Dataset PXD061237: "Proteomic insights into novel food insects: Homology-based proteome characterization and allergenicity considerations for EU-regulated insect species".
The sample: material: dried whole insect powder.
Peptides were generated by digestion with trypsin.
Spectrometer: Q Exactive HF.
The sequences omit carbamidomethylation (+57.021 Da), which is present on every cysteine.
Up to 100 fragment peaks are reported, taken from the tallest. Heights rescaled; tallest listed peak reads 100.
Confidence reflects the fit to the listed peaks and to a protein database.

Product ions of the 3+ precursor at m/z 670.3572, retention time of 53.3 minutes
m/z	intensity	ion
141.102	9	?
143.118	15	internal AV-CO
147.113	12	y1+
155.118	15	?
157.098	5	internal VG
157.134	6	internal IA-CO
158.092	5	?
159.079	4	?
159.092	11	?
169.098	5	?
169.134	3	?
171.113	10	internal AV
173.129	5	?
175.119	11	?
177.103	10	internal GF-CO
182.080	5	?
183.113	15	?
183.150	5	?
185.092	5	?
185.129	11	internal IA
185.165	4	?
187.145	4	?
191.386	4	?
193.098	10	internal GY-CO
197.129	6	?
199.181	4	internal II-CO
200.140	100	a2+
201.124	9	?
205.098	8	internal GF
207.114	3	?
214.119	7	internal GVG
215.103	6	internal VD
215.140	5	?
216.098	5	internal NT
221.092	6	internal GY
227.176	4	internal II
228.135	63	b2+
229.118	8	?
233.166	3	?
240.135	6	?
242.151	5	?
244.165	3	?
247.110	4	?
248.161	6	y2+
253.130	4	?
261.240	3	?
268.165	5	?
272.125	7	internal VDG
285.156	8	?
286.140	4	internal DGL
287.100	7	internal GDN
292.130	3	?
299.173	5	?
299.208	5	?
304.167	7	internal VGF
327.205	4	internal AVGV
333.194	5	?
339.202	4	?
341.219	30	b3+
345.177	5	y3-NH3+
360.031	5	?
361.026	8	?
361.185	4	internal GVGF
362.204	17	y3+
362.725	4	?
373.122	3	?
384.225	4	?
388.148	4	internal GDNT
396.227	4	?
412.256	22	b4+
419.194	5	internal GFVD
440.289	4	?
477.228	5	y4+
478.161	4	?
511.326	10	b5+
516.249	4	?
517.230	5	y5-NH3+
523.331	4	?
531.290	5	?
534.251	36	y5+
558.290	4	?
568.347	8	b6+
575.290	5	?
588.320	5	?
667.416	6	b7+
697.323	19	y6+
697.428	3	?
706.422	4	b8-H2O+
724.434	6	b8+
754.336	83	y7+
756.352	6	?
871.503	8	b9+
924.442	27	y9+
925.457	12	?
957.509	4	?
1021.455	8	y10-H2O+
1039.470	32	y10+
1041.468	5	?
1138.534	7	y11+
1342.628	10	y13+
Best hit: NIIAVGVGFVDGLGYGDNTK [99%]
Modifications: none | Chemical formula: C90H141N23O29 | Monoisotopic mass: 2008.0266 Da | Explained intensity: 69% | Cleavages seen: 17 of 19 | Protein: Glycerol-3-phosphate dehydrogenase [NAD(+)] (Gpdh, O96558) | Location: 207-226